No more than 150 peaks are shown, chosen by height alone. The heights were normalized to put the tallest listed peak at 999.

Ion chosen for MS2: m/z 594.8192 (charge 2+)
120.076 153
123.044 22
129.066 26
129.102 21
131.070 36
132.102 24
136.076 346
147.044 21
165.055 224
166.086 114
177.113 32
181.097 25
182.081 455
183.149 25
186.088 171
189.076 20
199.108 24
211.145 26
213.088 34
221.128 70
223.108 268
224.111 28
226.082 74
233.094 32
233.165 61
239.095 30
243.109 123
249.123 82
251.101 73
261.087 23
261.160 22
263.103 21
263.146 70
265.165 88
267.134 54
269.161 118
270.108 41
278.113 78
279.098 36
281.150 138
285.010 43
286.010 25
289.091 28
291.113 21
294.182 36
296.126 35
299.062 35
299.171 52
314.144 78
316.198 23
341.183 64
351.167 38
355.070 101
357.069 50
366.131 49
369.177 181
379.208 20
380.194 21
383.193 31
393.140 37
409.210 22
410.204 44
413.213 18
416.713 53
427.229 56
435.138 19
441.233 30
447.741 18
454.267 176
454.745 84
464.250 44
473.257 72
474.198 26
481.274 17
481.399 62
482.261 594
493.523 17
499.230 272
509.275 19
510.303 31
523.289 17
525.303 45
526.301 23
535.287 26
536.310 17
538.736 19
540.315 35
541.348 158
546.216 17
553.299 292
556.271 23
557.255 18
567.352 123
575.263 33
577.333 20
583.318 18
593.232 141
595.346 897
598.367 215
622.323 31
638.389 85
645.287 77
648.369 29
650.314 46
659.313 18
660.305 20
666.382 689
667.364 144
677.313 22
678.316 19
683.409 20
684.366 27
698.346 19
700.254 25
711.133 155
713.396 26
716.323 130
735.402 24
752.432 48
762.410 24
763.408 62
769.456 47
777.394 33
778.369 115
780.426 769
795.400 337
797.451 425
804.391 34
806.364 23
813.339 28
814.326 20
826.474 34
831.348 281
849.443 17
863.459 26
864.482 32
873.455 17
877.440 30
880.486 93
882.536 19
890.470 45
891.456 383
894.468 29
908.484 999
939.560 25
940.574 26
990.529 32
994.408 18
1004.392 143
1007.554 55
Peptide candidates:
1) IPDGVLANQVY - 95%
Modifications: none | Formula: C54H85N13O17 | Calculated monoisotopic mass: 1187.6186 Da | Precursor mass error: +4.4 ppm | Cleavages seen: 8 of 10 | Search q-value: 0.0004 | Source protein: CDAN1-interacting nuclease 1 (CDIN1, Q9Y2V0) | Residues: 131-141 | Protein's organism: Homo sapiens | Precursor neutral mass: 1187.624 Da | Stretches of unproven order: I1-P2, L6-A7
Fragment assignments: {"182.08": "y1", "281.15": "y2", "409.21": "y3", "863.46": "y8", "211.15": "b2", "383.19": "b4", "482.26": "b5", "666.38": "b7", "780.43": "b8", "908.48": "b9", "1007.55": "b10", "464.25": "b5-H2O", "577.33": "b6-H2O", "648.37": "b7-H2O", "762.41": "b8-H2O", "890.47": "b9-H2O", "891.46": "b9-NH3", "990.53": "b10-NH3", "183.15": "a2", "454.27": "a5", "638.39": "a7", "752.43": "a8", "880.49": "a9", "270.11": "int PDG", "299.17": "int LAN", "314.14": "int ANQ", "369.18": "int PDGV", "413.21": "int ANQV", "427.23": "int LANQ", "553.30": "int PDGVLA", "136.08": "imm. Y"}

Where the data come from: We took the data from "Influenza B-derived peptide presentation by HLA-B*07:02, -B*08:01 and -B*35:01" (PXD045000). This sample is of Homo sapiens origin. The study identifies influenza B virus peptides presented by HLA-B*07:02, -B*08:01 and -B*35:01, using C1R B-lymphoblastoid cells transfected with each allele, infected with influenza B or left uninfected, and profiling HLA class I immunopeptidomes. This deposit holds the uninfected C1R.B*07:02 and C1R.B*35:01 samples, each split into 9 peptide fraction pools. Conditions of this sample: strain: C1R.B*35:01; material: B-lymphoblastoid cells; genotype: transfected with HLA-B*35:01; treatment: uninfected; extract: HLA class I peptides immunopurified with W6/32 antibody; fraction: pool 9. These are peptides measured without any protease digest. Which instrument? Q Exactive.